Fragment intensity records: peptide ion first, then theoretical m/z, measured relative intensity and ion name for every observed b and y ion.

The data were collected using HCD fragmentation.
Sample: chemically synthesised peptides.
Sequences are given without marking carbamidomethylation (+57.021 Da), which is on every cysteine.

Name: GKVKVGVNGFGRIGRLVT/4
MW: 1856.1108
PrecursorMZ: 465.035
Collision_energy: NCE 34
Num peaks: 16
120.066 240 y1
186.124 257 b2
285.192 91 b3
413.287 34 b4
436.277 100 y8²⁺
482.284 36 y14³⁺
509.811 146 y9²⁺
524.983 147 y15³⁺
538.322 669 y10²⁺
558.005 58 y16³⁺
569.377 94 b6
595.344 833 y11²⁺
644.878 73 y12²⁺
673.389 650 y13²⁺
722.923 999 y14²⁺
786.970 92 y15²⁺

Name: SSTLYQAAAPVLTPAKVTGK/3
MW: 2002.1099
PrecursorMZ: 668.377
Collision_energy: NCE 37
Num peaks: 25
147.113 82 y1
175.071 95 b2
204.134 112 y2
276.119 218 b3
305.182 232 y3
350.721 133 y7²⁺
389.203 101 b4
401.245 39 y8²⁺
404.250 160 y4
457.787 23 y9²⁺
532.345 132 y5
552.266 21 b5
555.848 340 y11²⁺
591.366 81 y12²⁺
603.382 58 y6
662.403 22 y14²⁺
700.435 999 y7
751.362 21 b7
801.483 415 y8
914.567 338 y9
1013.635 105 y10
1110.688 672 y11
1181.725 112 y12
1252.762 73 y13
1323.799 62 y14

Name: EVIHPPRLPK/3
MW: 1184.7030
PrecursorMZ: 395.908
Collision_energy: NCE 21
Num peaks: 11
147.113 29 y1
229.118 43 b2
244.166 6 y2
305.705 27 y5²⁺
354.232 999 y6²⁺
422.761 352 y7²⁺
479.303 217 y8²⁺
520.306 95 b9²⁺
528.837 36 y9²⁺
610.404 50 y5
707.456 198 y6

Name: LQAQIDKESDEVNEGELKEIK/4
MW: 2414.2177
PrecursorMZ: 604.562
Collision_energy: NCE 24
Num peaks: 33
147.113 37 y1
242.150 294 b2
260.197 103 y2
313.187 40 b3
389.239 15 y3
408.745 36 y7²⁺
441.246 15 b4
463.751 17 b8²⁺
468.240 10 y12³⁺
473.266 9 y8²⁺
530.288 54 y9²⁺
579.822 29 y10²⁺
582.963 23 y15³⁺
621.306 42 y16³⁺
629.302 34 b11²⁺
644.343 44 y11²⁺
659.000 69 y17³⁺
669.357 15 b6
701.687 86 y18³⁺
701.857 29 y12²⁺
719.350 63 b19³⁺
725.366 999 y19³⁺
735.857 14 b13²⁺
745.373 63 y13²⁺
757.045 19 b20³⁺
768.052 124 y20³⁺
800.378 17 b14²⁺
809.894 30 y14²⁺
816.483 34 y7
931.455 18 y16²⁺
945.525 18 y8
987.997 20 y17²⁺
1059.568 18 y9

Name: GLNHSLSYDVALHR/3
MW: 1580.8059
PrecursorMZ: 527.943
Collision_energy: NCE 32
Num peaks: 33
156.593 29 y2²⁺
171.113 40 b2
175.119 204 y1
213.135 71 y3²⁺
248.653 140 y4²⁺
298.187 154 y5²⁺
312.178 250 y2
355.185 16 b7²⁺
355.701 56 y6²⁺
422.215 42 b4
425.262 450 y3
436.717 17 b8²⁺
437.233 36 y7²⁺
480.749 38 y8²⁺
494.230 135 b9²⁺
496.299 999 y4
509.247 91 b5
543.764 33 b10²⁺
580.807 34 y10²⁺
595.367 328 y5
622.331 124 b6
649.336 67 y11²⁺
706.357 34 y12²⁺
709.363 221 b7
710.394 392 y6
872.426 36 b8
873.458 73 y7
960.490 78 y8
987.453 460 b9
1086.521 47 b10
1157.559 30 b11
1160.606 29 y10
1270.643 14 b12

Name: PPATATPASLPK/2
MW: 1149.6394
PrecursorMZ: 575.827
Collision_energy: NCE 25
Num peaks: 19
147.113 25 y1
195.113 57 b2
244.166 999 y2
266.150 67 b3
357.250 44 y3
367.198 60 b4
438.235 44 b5
444.282 10 y4
527.301 839 y11²⁺
539.282 97 b6
612.372 109 y6
707.372 35 b8
713.419 64 y7
784.456 75 y8
794.404 101 b9
885.504 124 y9
907.488 528 b10
956.541 119 y10
1053.594 127 y11

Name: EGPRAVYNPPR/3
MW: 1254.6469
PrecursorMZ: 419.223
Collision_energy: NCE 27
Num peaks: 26
136.589 2 y2²⁺
175.119 156 y1
185.116 212 y3²⁺
187.071 9 b2
242.137 20 y4²⁺
256.135 8 b5²⁺
272.172 200 y2
284.124 4 b3
305.669 17 b6²⁺
323.669 12 y5²⁺
369.224 999 y3
373.203 62 y6²⁺
387.201 8 b7²⁺
440.225 8 b4
444.222 6 b8²⁺
483.267 453 y4
486.772 8 y8²⁺
511.262 35 b5
535.299 104 y9²⁺
563.809 61 y10²⁺
610.331 209 b6
646.331 183 y5
745.399 24 y6
773.394 131 b7
816.436 4 y7
887.437 33 b8

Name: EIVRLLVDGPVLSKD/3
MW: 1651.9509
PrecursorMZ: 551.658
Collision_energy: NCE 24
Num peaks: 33
134.045 75 y1
231.632 26 y4²⁺
243.134 95 b2
262.140 181 y2
306.197 61 b5²⁺
329.692 999 y6²⁺
342.202 14 b3
349.172 438 y3
358.203 327 y7²⁺
362.739 140 b6²⁺
412.274 47 b7²⁺
415.716 123 y8²⁺
462.256 633 y4
465.251 100 y9²⁺
469.787 32 b8²⁺
498.298 70 b9²⁺
498.303 70 b4
546.824 19 b10²⁺
561.324 281 y5
596.358 28 b11²⁺
611.388 122 b5
656.385 87 y12²⁺
658.377 470 y6
705.919 594 y13²⁺
715.398 472 y7
724.472 333 b6
762.461 35 y14²⁺
823.540 188 b7
830.425 965 y8
929.494 353 y9
938.567 141 b8
995.588 234 b9
1191.710 31 b11

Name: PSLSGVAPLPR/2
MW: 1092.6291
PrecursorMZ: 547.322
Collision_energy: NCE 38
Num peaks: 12
175.119 295 y1
185.092 718 b2
272.172 166 y2
298.176 130 b3
385.208 77 b4
482.309 380 y4
553.346 441 y5
652.414 129 y6
709.436 535 y7
796.468 999 y8
909.552 438 y9
996.584 579 y10

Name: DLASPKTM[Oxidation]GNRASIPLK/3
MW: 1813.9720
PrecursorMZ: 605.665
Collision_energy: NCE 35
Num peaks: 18
147.113 999 y1
229.118 778 b2
260.197 174 y2
300.155 349 b3
357.250 524 y3
387.187 118 b4
470.334 18 y4
551.805 21 y10²⁺
602.329 79 y11²⁺
666.377 40 y12²⁺
673.330 204 b13²⁺
713.383 22 b7
714.903 199 y13²⁺
729.872 240 b14²⁺
758.419 75 y14²⁺
778.398 46 b15²⁺
793.938 124 y15²⁺
834.941 56 b16²⁺

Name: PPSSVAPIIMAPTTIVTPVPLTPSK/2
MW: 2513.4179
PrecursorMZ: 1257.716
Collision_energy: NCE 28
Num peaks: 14
331.198 596 y3
432.245 253 y4
468.245 335 b5
539.282 938 b6
642.382 999 y6
749.419 334 b8
838.503 478 y8
862.503 335 b9
993.544 313 b10
1064.581 571 b11
1450.852 572 y14
1521.889 286 y15
1652.929 217 y16
1873.050 215 b19

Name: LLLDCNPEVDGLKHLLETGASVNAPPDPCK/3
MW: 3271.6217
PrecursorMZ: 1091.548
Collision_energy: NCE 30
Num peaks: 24
147.113 67 y1
227.175 586 b2
307.143 60 y2
340.259 134 b3
404.196 999 y3
455.286 144 b4
616.276 150 y5
713.329 937 y6
729.360 92 b6
784.366 138 y7
802.909 73 b14²⁺
859.451 80 b15²⁺
898.409 203 y8
955.455 79 b8
1052.546 162 y20²⁺
1054.524 152 b9
1059.549 109 b19²⁺
1084.509 145 y10
1110.060 105 y21²⁺
1212.568 160 y12
1272.642 276 y24²⁺
1313.615 167 y13
1329.663 118 y25²⁺
1442.658 141 y14

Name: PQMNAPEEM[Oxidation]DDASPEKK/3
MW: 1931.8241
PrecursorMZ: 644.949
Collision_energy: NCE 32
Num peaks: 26
147.113 295 y1
226.119 828 b2
251.155 59 y4²⁺
275.208 263 y2
330.190 64 y6²⁺
357.159 216 b3
387.703 100 y7²⁺
471.202 208 b4
501.303 473 y4
518.734 211 y9²⁺
542.239 999 b5
583.256 107 y10²⁺
588.335 341 y5
659.372 428 y6
696.303 757 y12²⁺
731.822 153 y13²⁺
768.334 248 b7
774.399 330 y7
788.843 134 y14²⁺
854.364 349 y15²⁺
889.426 619 y8
897.377 116 b8
1036.462 158 y9
1165.504 89 y10
1294.547 68 y11
1391.599 102 y12

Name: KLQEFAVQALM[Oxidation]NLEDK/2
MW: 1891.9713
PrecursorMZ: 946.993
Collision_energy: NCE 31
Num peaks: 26
147.113 501 y1
242.186 291 b2
262.140 999 y2
370.245 562 b3
391.182 479 y3
499.287 415 b4
504.266 375 y4
508.282 305 b9²⁺
564.824 160 b10²⁺
618.309 618 y5
646.356 435 b5
717.393 596 b6
751.905 140 b13²⁺
765.345 550 y6
816.461 778 b7
878.429 431 y7
944.520 438 b8
949.466 700 y8
1015.557 442 b9
1077.525 752 y9
1128.641 359 b10
1176.593 519 y10
1247.630 556 y11
1275.677 82 b11
1394.698 429 y12
1523.741 228 y13